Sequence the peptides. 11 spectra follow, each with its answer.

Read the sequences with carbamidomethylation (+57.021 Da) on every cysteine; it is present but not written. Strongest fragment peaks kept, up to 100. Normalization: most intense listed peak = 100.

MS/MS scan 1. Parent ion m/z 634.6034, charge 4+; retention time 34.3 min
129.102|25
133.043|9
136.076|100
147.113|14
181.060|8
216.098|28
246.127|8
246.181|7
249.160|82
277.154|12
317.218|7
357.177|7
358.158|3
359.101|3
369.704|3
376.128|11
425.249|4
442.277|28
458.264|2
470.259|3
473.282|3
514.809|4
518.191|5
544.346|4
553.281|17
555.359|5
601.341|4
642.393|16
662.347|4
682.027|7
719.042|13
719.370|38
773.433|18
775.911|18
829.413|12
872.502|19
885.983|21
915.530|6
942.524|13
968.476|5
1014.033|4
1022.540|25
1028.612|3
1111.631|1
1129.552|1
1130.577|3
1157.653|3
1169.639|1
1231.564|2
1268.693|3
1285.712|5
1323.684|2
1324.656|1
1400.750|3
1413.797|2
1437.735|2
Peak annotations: 442.277 y4, 555.359 y5, 642.393 y6, 773.433 y7, 872.502 y8, 357.177 b3, 470.259 b4, 1323.684 b12, 662.347 b12++, 1437.735 b13, 719.370 b13++, 775.911 b14++, 425.249 y4-NH3
Peptide: LNELLKEHSSTANIIVMSLPVAR (probable)
Mods: none
Molecular formula: C111H191N31O34S
Precursor mass error: -1.8 ppm
Explained intensity: 25%
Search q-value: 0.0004
Protein match: Solute carrier family 12 member 2 (SLC12A2, P55011)

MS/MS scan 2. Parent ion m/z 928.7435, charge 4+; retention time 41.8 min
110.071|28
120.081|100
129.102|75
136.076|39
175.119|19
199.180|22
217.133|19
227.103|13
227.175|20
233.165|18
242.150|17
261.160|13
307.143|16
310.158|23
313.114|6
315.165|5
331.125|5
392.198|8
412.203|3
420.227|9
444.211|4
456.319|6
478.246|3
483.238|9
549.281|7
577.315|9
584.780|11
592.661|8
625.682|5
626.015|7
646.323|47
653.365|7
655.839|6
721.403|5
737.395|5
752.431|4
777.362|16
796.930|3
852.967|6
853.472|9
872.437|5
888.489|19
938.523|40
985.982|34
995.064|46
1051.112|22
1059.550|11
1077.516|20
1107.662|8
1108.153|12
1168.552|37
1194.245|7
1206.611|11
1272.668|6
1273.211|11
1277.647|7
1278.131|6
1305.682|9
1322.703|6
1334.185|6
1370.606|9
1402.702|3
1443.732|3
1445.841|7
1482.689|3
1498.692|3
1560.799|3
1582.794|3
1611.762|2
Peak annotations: 307.143 y2, 420.227 y3, 646.323 y5, 777.362 y6, 1168.552 y9, 584.780 y9++, 1370.606 y11, 1498.692 y12, 1611.762 y13, 1560.799 y27++, 721.403 b6, 852.967 b15++, 888.489 b16++, 592.661 b16+++, 625.682 b17+++, 1051.112 b19++, 1107.662 b20++, 129.102 y1-H2O, 313.114 QSD-H2O internal, 331.125 QSD internal, 392.198 PFF internal, 444.211 LQSD internal, 110.071 Imm-H, 120.081 Imm-F, 626.015 b17+++ isotope, 853.472 b15++ isotope
Peptide: VLKNHELSGLNKEELAVLLLQSDPFFMPEICK (probable)
Mods: only the fixed ones
Molecular formula: C168H271N41O49S2
Precursor mass error: +0.9 ppm
Explained intensity: 47%
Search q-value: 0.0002
Protein match: Zinc finger CCCH-type antiviral protein 1 (ZC3HAV1, Q7Z2W4)

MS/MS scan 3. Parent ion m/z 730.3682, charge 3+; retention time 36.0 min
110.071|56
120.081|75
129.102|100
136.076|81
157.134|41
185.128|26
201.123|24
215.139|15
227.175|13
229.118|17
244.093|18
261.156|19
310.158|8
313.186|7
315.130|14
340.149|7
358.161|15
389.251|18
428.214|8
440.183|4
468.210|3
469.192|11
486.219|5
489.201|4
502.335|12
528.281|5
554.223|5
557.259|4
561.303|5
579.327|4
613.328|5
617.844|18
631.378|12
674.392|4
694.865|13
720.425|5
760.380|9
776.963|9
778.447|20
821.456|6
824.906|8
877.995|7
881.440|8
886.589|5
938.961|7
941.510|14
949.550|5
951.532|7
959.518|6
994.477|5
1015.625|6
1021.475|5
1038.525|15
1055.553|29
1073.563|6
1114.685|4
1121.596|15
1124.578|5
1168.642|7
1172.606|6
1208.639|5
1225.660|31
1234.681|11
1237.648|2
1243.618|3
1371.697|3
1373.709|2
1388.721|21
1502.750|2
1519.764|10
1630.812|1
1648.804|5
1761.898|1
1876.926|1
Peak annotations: 261.156 y2, 389.251 y3, 502.335 y4, 631.378 y5, 778.447 y6, 941.510 y7, 1055.553 y8, 528.281 y8++, 1168.642 y9, 1225.660 y10, 613.328 y10++, 1388.721 y11, 694.865 y11++, 1519.764 y12, 760.380 y12++, 1648.804 y13, 824.906 y13++, 1761.898 y14, 881.440 y14++, 1876.926 y15, 938.961 y15++, 185.128 b2, 313.186 b3, 428.214 b4, 1021.475 b9, 129.102 y1-H2O, 1208.639 y10-NH3, 1371.697 y11-NH3, 994.477 y16-NH3++, 157.134 a2, 201.123 DL-CO internal, 229.118 DL internal, 244.093 QD internal, 315.130 AQD internal, 340.149 DLE-H2O internal, 358.161 DLE internal, 440.183 YFE internal, 486.219 QDLE internal, 489.201 DLEM internal, 554.223 NYFE internal, 120.081 Imm-F, 136.076 Imm-Y
Peptide: IAQDLEMYGINYFEIKNK (confident)
Mods: none
Molecular formula: C100H153N23O30S
Precursor mass error: -2.1 ppm
Explained intensity: 73%
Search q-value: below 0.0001
Protein match: Ezrin (EZR, P15311)

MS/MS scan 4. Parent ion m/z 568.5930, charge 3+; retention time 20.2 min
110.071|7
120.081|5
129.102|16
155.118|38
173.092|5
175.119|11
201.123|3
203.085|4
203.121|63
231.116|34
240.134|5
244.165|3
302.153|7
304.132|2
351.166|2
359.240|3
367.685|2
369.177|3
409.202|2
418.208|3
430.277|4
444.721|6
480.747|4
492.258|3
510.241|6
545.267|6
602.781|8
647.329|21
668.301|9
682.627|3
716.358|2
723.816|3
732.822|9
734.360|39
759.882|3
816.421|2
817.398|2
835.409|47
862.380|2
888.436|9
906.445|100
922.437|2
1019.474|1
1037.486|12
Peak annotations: 175.119 y1, 480.747 y9++, 545.267 y10++, 602.781 y11++, 668.301 y12++, 732.822 y13++, 240.134 b2, 369.177 b3, 723.816 y13-H2O++, 351.166 b3-H2O
Peptide: [Gln->pyro-Glu]-QKEMDEAATAEERGR (probable)
Mods: cyclisation to pyroglutamate on the N-terminus
Molecular formula: C67H110N22O28S
Precursor mass error: -0.5 ppm
Explained intensity: 12%
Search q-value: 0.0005
Protein match: Eukaryotic translation initiation factor 4 gamma 1 (EIF4G1, Q04637)

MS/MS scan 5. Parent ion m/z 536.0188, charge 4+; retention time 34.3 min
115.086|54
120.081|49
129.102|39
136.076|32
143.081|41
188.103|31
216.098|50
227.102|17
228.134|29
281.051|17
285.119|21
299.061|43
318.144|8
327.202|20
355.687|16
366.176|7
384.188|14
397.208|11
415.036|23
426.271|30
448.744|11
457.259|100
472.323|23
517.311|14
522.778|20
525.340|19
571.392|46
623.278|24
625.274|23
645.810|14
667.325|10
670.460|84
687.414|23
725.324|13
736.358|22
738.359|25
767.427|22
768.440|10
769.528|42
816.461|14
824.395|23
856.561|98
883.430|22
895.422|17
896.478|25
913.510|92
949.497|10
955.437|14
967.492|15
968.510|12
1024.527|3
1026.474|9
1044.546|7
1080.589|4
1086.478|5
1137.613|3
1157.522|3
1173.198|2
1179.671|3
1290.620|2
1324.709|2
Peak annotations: 517.311 y4, 687.414 y6, 816.461 y7, 913.510 y8, 457.259 y8++, 1044.546 y9, 522.778 y9++, 1290.620 y11, 645.810 y11++, 143.081 b2, 625.274 b6, 738.359 b7, 129.102 y1-H2O, 896.478 y8-NH3, 448.744 y8-NH3++, 115.086 a2, 366.176 HDI internal, 397.208 PEGI internal
Peptide: AAVMHDILDMMPEGIKQNK (confident)
Mods: none
Molecular formula: C91H153N25O28S3
Precursor mass error: -0.8 ppm
Explained intensity: 35%
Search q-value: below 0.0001
Protein match: Pre-mRNA-processing-splicing factor 8 (PRPF8, Q6P2Q9)

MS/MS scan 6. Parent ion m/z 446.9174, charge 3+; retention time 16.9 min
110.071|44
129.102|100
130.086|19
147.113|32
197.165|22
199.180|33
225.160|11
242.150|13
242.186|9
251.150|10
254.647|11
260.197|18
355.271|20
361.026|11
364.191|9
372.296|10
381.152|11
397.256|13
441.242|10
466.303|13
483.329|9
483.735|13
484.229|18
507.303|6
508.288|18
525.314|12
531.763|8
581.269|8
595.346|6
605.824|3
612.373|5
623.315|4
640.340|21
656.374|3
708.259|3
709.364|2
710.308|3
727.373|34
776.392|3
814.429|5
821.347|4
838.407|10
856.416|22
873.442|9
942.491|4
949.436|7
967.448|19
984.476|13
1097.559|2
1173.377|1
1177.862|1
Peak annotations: 147.113 y1, 260.197 y2, 397.256 y3, 525.314 y4, 640.340 y5, 727.373 y6, 364.191 y6++, 856.416 y7, 984.476 y8, 1097.559 y9, 605.824 y10++, 242.186 b2, 355.271 b3, 483.329 b4, 612.373 b5, 814.429 b7, 942.491 b8, 129.102 y1-H2O, 130.086 y1-NH3, 507.303 y4-H2O, 508.288 y4-NH3, 254.647 y4-NH3++, 623.315 y5-NH3, 709.364 y6-H2O, 838.407 y7-H2O, 967.448 y8-NH3, 483.735 y8-H2O++, 484.229 y8-NH3++, 225.160 b2-NH3, 466.303 b4-NH3, 595.346 b5-NH3, 531.763 b9-NH3++, 441.242 prec-NH3+++, 242.150 IQ internal, 251.150 HL internal, 381.152 DQH internal, 110.071 Imm-H
Peptide: KLIQESDQHLK (confident)
Mods: none
Molecular formula: C58H99N17O19
Precursor mass error: +0.0 ppm
Explained intensity: 83%
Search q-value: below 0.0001
Protein match: Transcription elongation regulator 1 (TCERG1, O14776)

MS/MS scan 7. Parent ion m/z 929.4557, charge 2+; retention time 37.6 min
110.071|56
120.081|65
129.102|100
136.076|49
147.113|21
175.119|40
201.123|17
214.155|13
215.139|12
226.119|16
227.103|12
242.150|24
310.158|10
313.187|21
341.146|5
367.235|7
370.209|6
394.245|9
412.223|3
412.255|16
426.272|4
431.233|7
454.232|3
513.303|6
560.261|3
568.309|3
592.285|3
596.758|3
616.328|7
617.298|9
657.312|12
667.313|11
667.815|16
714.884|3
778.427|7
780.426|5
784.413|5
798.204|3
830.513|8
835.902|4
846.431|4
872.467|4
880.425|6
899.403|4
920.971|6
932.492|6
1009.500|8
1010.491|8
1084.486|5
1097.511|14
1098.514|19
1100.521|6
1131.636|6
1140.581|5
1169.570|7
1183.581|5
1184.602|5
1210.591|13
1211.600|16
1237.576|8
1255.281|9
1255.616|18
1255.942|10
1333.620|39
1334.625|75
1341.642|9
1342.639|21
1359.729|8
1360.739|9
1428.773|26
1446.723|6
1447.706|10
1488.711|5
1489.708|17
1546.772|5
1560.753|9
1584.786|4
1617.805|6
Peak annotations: 175.119 y1, 780.426 y6, 1010.491 y8, 1097.511 y9, 1210.591 y10, 1341.642 y11, 1488.711 y12, 370.209 b4, 835.902 y14-NH3++, 120.081 Imm-F, 136.076 Imm-Y, 1098.514 y9 isotope, 1211.600 y10 isotope
Peptide: VAQAFMLSDDEIYSLR (probable)
Mods: none
Molecular formula: C82H128N20O27S
Precursor mass error: -0.5 ppm
Explained intensity: 24%
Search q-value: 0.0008
Protein match: Kinetochore-associated protein 1 (KNTC1, P50748)

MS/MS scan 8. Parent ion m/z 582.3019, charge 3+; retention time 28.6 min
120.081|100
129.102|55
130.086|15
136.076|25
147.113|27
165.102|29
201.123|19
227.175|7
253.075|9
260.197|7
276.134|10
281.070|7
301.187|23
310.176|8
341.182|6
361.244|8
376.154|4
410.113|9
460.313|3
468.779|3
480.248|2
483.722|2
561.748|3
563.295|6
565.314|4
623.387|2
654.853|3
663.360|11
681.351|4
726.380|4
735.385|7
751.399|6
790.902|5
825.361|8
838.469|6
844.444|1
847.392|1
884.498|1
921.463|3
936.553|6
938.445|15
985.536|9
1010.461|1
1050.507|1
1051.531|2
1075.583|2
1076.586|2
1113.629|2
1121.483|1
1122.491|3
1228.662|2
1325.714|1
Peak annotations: 147.113 y1, 260.197 y2, 361.244 y3, 460.313 y4, 838.469 y7, 985.536 y8, 1113.629 y9, 1228.662 y10, 1325.714 y11, 663.360 y11++, 735.385 y13++, 276.134 b2, 129.102 y1-H2O, 130.086 y1-NH3, 726.380 y13-H2O++, 201.123 VT internal, 341.182 PDK internal, 120.081 Imm-F, 136.076 Imm-Y
Peptide: FQGSPDKFNTYVTLK (confident)
Mods: none
Molecular formula: C81H121N19O24
Precursor mass error: +0.4 ppm
Explained intensity: 63%
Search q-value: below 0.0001
Protein match: Protein unc-13 homolog B (UNC13B, O14795)

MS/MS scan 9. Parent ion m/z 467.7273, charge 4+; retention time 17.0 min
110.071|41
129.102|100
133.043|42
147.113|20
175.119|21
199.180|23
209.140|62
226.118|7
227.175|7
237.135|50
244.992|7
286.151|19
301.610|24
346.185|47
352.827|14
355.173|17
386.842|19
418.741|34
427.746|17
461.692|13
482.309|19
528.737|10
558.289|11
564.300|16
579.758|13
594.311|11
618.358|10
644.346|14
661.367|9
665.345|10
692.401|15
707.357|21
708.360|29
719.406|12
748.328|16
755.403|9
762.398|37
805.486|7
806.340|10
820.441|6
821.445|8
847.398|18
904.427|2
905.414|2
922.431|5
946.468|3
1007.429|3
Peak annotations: 147.113 y1, 564.300 y5, 665.345 y6, 762.398 y7, 922.431 y8, 847.398 b8, 946.468 b9, 129.102 y1-H2O, 904.427 y8-H2O, 133.043 Imm-C(cam)
Peptide: VCGKLSSDVCPTSDKSK (probable)
Mods: only the fixed ones
Molecular formula: C75H130N22O29S2
Precursor mass error: -0.8 ppm
Explained intensity: 28%
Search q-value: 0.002
Protein match: Cation-independent mannose-6-phosphate receptor (IGF2R, P11717)

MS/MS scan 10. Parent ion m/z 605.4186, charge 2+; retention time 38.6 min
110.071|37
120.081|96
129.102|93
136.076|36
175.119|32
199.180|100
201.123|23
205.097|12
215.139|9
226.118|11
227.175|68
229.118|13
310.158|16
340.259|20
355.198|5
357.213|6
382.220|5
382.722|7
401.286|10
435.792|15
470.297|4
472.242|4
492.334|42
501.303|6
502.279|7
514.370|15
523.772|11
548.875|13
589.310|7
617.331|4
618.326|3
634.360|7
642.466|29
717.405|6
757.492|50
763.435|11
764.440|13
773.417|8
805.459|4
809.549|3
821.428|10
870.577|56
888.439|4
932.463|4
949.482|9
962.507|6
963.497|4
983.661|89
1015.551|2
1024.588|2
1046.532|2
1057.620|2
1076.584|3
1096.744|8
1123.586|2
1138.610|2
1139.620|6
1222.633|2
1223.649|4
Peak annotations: 175.119 y1, 401.286 y3, 514.370 y4, 642.466 y5, 757.492 y6, 870.577 y7, 435.792 y7++, 983.661 y8, 492.334 y8++, 1096.744 y9, 548.875 y9++, 227.175 b2, 340.259 b3, 809.549 b7, 199.180 a2, 201.123 LD-CO internal, 229.118 LD internal, 357.213 LDK internal, 470.297 LLDK internal
Peptide: LILLDKLLIR (confident)
Mods: none
Molecular formula: C58H108N14O13
Precursor mass error: +0.5 ppm
Explained intensity: 55%
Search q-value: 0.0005
Protein match: Chromodomain-helicase-DNA-binding protein 1 (CHD1, O14646)

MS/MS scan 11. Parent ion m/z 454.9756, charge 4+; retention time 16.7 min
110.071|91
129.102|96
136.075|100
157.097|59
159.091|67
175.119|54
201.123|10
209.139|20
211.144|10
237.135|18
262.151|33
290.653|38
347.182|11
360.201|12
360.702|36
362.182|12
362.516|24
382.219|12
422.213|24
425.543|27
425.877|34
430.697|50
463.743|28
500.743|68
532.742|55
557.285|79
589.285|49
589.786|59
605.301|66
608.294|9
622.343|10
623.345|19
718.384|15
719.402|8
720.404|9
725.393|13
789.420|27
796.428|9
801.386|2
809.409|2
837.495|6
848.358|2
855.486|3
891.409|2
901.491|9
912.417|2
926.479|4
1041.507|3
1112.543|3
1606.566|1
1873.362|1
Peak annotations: 175.119 y1, 262.151 y2, 718.384 y6, 789.420 y7, 926.479 y8, 463.743 y8++, 1041.507 y9, 1112.543 y10, 605.301 y11++, 237.135 b2, 422.213 b4, 608.294 b5, 891.409 b8, 347.182 b3-H2O, 209.139 a2, 110.071 Imm-H, 159.091 Imm-W
Peptide: HVQGWPADHAEKQASR (confident)
Mods: none
Molecular formula: C78H117N27O24
Precursor mass error: -1.7 ppm
Explained intensity: 34%
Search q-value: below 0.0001
Protein match: WW domain-containing adapter protein with coiled-coil (WAC, Q9BTA9)

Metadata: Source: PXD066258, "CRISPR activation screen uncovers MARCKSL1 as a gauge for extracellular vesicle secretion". Sample: Homo sapiens. The study asks how cells balance plasma membrane budding and late endosome fusion in extracellular vesicle release, following up a CRISPRa screen that identified MARCKSL1 as a regulator of CD63 surface display. These runs are gel bands from TurboID proximity biotinylation pull-downs used to find MARCKSL1 interaction partners in human cells. TurboID streptavidin pull-down gel bands; reduction, alkylation, in-gel trypsin digestion. Protein cleavage by trypsin. The fragmentation method was HCD.